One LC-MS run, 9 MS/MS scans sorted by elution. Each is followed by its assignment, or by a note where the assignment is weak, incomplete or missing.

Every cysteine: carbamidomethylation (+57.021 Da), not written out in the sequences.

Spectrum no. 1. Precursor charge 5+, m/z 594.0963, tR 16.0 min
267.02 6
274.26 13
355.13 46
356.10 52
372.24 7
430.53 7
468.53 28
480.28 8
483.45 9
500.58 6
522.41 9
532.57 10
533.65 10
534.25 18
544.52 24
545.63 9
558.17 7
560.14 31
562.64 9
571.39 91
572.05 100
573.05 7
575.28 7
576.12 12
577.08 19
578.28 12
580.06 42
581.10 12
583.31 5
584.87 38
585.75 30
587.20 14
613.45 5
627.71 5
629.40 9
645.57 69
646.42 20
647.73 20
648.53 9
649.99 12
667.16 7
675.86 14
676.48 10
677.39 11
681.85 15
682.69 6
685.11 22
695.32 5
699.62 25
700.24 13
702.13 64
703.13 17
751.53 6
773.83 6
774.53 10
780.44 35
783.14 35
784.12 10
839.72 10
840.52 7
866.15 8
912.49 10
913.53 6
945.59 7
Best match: ATAQQEPDGKPASSPVIMASQTTHKEEK, 0.90
Peak annotations:
645.57 y11^2
702.13 y12^2
355.13 b4-17
580.06 y10^2
780.44 y22^3
783.14 b16^2
544.52 y9^2
685.11 b14^2
675.86 b14-18^2
839.72 b17^2
629.40 b6
562.64 b11^2 or y15^3
372.24 b4
751.53 y13^2

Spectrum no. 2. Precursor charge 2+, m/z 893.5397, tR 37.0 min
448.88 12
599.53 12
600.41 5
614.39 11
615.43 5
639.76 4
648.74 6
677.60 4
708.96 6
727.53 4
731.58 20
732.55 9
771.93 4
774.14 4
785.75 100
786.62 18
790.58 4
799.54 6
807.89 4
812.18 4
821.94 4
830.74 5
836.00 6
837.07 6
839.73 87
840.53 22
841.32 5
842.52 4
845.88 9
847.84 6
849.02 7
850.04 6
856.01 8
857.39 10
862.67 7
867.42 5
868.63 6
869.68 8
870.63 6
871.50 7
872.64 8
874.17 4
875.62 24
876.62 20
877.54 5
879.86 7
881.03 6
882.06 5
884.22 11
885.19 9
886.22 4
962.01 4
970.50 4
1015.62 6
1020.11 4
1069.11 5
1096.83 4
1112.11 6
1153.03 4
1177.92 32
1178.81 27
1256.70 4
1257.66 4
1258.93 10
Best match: ATIELKALRLLNFQR, 0.90
Peak annotations:
1258.93 y10
790.58 y6
727.53 b7

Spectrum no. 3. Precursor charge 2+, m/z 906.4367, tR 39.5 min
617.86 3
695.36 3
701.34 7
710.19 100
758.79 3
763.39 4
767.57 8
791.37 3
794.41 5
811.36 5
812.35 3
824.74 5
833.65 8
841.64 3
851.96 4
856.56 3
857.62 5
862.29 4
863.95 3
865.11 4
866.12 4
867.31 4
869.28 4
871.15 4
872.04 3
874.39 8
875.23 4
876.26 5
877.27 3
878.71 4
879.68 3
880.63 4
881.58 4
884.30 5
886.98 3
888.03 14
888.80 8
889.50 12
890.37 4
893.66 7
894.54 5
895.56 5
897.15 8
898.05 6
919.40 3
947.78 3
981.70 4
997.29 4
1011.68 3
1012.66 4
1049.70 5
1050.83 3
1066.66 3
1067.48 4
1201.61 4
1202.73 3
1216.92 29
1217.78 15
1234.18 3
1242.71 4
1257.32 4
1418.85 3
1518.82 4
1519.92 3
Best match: MFDPSGQGVVNKEEFK, 0.99
Peak annotations:
710.19 y13^2
1216.92 y11-18
1217.78 y11-18 13C
833.65 b15^2
897.15 precursor-18^2
893.66 y7
1049.70 y9
894.54 y7 13C
794.41 y6
1242.71 b12-18
1518.82 b14
763.39 b7
919.40 b9
1418.85 y13
1050.83 y9 13C
1519.92 b14 13C

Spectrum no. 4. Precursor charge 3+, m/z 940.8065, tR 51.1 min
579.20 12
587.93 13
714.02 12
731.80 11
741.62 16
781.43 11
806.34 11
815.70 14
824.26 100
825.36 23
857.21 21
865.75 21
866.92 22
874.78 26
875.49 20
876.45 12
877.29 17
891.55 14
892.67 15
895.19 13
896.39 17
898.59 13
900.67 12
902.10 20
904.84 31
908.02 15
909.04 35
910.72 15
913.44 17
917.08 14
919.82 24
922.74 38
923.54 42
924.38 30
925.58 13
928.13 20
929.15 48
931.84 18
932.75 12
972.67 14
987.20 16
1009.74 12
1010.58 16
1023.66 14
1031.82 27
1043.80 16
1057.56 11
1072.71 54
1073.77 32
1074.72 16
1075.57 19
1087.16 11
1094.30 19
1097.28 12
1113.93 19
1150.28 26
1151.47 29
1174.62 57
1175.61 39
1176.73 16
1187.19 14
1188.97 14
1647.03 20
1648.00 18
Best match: RQDDLISCSVPSTTSTPTVTSAAGLQK, 0.99
Peak annotations:
824.26 y17^2
1174.62 b10
1072.71 y11
923.54 b17^2
1175.61 b10 13C
1073.77 y11 13C
1647.03 y17
1075.57 b9
1648.00 y17 13C
741.62 b6
917.08 y19^2
1023.66 b19^2
1188.97 b23^2
1097.28 y22^2
1057.56 b9-18

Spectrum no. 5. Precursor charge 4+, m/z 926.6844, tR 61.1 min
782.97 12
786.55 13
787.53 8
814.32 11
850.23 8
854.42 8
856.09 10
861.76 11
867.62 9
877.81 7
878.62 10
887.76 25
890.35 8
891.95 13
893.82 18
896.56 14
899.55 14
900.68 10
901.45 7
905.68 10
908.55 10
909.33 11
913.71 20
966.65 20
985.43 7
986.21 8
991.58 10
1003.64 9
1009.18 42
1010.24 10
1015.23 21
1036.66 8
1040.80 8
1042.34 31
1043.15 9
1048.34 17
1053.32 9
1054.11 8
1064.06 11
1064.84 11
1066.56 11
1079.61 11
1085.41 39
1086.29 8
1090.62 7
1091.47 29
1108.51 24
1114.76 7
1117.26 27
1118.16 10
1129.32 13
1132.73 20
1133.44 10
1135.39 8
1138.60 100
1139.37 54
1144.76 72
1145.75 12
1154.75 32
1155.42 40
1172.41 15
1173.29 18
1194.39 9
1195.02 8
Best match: GSECEFAQYTTHHILRSLTSFEEAQGSGMSSKK, 0.90
Peak annotations:
1155.42 b10-18
1042.34 b28^3
909.33 b8 or y9

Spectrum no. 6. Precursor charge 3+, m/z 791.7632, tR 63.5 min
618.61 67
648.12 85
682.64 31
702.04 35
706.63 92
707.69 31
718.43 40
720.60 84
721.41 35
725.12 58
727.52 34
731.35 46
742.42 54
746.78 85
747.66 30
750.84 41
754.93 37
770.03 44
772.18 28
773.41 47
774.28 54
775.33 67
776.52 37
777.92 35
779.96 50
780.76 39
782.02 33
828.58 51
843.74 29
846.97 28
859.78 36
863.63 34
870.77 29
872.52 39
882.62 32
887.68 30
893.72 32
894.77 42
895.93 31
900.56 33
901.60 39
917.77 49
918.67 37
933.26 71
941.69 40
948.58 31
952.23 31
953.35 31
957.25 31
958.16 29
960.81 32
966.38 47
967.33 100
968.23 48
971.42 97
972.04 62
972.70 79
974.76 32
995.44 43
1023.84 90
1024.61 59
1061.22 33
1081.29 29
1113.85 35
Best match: DVIIVDCGKIEVEKPFAIAKE, 0.90
Peak annotations:
967.33 y17^2
1023.84 y18^2
775.33 y7
779.96 y14^2
917.77 y16^2
872.52 b8
776.52 y7 13C
1113.85 b20^2

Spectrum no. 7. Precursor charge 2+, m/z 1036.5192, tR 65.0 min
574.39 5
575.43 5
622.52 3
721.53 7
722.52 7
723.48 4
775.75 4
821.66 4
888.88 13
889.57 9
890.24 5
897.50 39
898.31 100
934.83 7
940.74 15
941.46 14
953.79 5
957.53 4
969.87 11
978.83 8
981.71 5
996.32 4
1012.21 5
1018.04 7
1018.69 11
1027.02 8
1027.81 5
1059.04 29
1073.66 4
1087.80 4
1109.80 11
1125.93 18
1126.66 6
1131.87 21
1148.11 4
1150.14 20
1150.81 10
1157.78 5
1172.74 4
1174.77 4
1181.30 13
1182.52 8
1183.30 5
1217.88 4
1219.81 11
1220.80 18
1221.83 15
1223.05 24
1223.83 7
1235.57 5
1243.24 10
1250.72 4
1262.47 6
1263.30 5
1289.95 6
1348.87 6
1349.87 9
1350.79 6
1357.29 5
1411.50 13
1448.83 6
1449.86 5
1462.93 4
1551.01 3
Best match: LEESAVTVMFDKVQFSNK, 0.40; or CPVLSTGHTKGCTVEGAAVK, 0.15
Peak annotations (first sequence):
897.50 b16-18^2
622.52 y10^2

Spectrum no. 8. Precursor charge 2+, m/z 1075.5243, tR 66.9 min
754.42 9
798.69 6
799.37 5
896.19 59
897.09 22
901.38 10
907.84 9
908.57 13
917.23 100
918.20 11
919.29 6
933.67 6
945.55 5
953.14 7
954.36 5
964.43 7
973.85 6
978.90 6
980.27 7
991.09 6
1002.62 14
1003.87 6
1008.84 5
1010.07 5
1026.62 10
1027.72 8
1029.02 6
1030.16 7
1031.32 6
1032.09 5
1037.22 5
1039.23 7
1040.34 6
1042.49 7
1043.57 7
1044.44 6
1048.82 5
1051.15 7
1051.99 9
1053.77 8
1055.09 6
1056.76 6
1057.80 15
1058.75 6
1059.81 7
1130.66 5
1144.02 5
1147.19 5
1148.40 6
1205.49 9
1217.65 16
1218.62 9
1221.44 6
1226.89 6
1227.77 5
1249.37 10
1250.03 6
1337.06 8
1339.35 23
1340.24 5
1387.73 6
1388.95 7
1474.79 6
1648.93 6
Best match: FGIPSSSSGLSQTFTSTGNFK, 0.99
Peak annotations:
917.23 y18^2
1217.65 y11
1002.62 y9
901.38 y8
754.42 y7
1218.62 y11 13C
933.67 b10
1648.93 y16
1474.79 y14
1387.73 y13

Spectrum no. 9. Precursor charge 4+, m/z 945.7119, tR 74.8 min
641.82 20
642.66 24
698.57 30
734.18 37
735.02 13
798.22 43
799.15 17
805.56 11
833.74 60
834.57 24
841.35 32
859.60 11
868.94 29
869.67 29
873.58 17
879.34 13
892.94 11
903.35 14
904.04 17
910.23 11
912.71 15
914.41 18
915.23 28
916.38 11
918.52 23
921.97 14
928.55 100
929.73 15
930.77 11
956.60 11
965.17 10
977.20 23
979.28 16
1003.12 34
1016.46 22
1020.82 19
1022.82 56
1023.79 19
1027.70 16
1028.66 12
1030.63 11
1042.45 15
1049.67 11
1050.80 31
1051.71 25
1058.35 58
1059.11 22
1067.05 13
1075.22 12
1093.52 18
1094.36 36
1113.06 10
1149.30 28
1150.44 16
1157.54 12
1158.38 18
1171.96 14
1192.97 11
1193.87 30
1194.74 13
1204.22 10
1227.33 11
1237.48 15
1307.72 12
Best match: FFSDRETFHDIAQAASEFPGAQHYVGGNAALIGQK, 0.90
Peak annotations:
928.55 y10
833.74 y25^3 or b14^2
1058.35 y21^2
1022.82 y20^2
798.22 b13^2
734.18 b12^2
841.35 y17^2
1050.80 b18^2
698.57 b11^2
868.94 b15^2
977.20 b17^2
641.82 b10^2
1093.52 y22^2
914.41 y18^2
979.28 y19^2
1027.70 y11 or b28^3
929.73 y10 13C
1157.54 y23^2
1227.33 b22^2

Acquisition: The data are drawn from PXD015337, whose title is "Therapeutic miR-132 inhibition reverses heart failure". The sample analysed here came from Rattus norvegicus. Recorded for this sample: material: neonatal rat cardiomyocytes, membrane protein fraction. Cleavage enzyme: trypsin. Instrument = Orbitrap Fusion Lumos. MS2 resolution: low (0.5 m/z tolerance).